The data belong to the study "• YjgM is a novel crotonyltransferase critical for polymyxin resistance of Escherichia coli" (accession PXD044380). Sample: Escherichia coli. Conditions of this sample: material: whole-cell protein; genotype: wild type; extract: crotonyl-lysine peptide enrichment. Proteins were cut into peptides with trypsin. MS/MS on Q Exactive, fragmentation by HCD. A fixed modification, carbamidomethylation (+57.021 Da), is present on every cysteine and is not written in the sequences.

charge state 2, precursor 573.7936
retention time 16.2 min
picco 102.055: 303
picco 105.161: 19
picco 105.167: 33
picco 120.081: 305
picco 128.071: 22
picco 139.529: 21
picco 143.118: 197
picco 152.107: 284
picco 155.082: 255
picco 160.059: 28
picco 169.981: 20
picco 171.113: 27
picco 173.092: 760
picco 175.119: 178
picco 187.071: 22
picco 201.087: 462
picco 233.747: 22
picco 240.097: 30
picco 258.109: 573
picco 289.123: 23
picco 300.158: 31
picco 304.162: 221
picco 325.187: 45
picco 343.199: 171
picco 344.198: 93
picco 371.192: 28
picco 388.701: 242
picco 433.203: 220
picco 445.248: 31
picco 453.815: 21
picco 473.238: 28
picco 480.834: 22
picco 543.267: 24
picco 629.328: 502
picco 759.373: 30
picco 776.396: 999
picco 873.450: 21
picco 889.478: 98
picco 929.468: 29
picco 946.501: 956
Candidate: AEGLFK[Crotonyl]EER
Est. probability: 99%
Formula: C51H79N13O17 | Calculated mass: 1145.5717 Da | Error: +0.8 ppm | Intensity explained: 88% | Cleavages seen: 7 of 8 | Protein's organism: Escherichia coli | Order not fixed by the main ion series: A1-E2
Annotation:
picco 102.055: 303 Imm-E
picco 105.161: 19 unknown
picco 105.167: 33 unknown
picco 120.081: 305 Imm-F
picco 128.071: 22 unknown
picco 139.529: 21 unknown
picco 143.118: 197 internal GL-28
picco 152.107: 284 unknown
picco 155.082: 255 unknown
picco 160.059: 28 unknown
picco 169.981: 20 unknown
picco 171.113: 27 internal GL
picco 173.092: 760 a_2
picco 175.119: 178 y_1
picco 187.071: 22 internal EG
picco 201.087: 462 b_2
picco 233.747: 22 unknown
picco 240.097: 30 b_3-18
picco 258.109: 573 b_3
picco 289.123: 23 unknown
picco 300.158: 31 internal EGL
picco 304.162: 221 y_2
picco 325.187: 45 unknown
picco 343.199: 171 a_4
picco 344.198: 93 internal FK[Crotonyl]
picco 371.192: 28 b_4
picco 388.701: 242 y_5^2
picco 433.203: 220 y_3
picco 445.248: 31 y_6^2
picco 453.815: 21 unknown
picco 473.238: 28 internal FK[Crotonyl]E
picco 480.834: 22 unknown
picco 543.267: 24 unknown
picco 629.328: 502 y_4
picco 759.373: 30 y_5-17
picco 776.396: 999 y_5
picco 873.450: 21 unknown
picco 889.478: 98 y_6
picco 929.468: 29 y_7-17
picco 946.501: 956 y_7